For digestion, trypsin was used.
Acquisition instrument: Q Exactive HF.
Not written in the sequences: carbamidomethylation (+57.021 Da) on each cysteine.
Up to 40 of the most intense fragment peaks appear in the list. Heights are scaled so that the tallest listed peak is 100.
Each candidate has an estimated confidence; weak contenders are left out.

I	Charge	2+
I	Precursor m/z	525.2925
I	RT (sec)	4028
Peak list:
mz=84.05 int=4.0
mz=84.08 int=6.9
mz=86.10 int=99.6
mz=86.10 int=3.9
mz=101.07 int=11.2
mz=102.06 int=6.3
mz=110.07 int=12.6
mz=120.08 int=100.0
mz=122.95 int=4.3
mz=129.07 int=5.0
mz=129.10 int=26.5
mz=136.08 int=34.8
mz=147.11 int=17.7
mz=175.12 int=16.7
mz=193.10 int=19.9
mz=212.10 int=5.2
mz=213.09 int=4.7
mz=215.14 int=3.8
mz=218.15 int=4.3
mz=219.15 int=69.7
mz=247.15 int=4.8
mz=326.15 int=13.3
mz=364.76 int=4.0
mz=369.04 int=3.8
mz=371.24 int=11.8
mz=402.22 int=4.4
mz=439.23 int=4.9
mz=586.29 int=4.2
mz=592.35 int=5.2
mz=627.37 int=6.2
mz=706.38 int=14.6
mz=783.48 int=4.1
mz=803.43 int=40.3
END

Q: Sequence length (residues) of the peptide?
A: The peptide is 9 residues long.

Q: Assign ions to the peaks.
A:
147.11  y1
218.15  y2
592.35  y5
706.38  y6
803.43  y7
402.22  y7^2
247.15  b2
129.10  y1-18
219.15  a2
212.10  int(PN)
326.15  int(PNN)
439.23  int(PNNL)
586.29  int(PNNLF)
84.08  imm(K-17)
86.10  imm(L/I)
120.08  imm(F)

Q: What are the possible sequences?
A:
1) VFPNNLFAK (secure, 99%)